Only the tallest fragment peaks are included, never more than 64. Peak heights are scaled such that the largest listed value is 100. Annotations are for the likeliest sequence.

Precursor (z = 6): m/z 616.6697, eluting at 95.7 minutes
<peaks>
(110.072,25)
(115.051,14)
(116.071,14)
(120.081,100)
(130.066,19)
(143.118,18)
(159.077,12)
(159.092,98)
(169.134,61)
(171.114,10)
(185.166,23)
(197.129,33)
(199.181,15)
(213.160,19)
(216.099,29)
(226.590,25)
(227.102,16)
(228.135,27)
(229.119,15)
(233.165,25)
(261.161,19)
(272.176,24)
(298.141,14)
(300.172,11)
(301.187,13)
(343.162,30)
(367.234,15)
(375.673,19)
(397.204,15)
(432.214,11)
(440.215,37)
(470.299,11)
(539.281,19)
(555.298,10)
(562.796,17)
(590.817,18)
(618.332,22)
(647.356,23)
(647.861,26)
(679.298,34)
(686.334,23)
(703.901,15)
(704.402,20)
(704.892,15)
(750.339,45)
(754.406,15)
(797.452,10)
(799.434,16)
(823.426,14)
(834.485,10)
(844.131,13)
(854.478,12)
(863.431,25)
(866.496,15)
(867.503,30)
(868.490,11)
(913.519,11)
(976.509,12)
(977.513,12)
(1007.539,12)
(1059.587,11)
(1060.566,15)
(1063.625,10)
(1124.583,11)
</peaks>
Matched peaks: 679.30: y5; 227.10: y5+++; 750.34: y6 +A; 375.67: y6++; 863.43: y7 +I; 432.21: y7++; 976.51: y8 +L; 115.05: b2 +GG; 228.14: b3 +L; 343.16: b4 +D; 440.22: b5 +P; 539.28: b6 +V; 686.33: y6-CH4SO; 216.10: internal TGG; 110.07: Imm-H; 120.08: Imm-F; 159.09: Imm-W; 977.51: y8 iso1
Best hit: GGLDPVTGGLWLTDIAHHHLAIAILFLIAGHM[Oxidation]YR
ID confidence: good
Calculated monoisotopic mass: 3693.9606 Da; Error: +3.8 ppm; Matched intensity: 42%; Bond coverage: 9 of 33; Observed mass: 3693.975 Da; Order not fixed by the main ion series: T7-F26, G30-R34

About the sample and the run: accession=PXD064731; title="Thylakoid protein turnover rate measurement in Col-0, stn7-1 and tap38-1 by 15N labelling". Source organism: Arabidopsis thaliana. Conditions of this sample: strain: Col-0; genotype: wild type; treatment: 15N metabolic labelling. Proteins were proteolysed with trypsin. Setup: Orbitrap Exploris 240, HCD.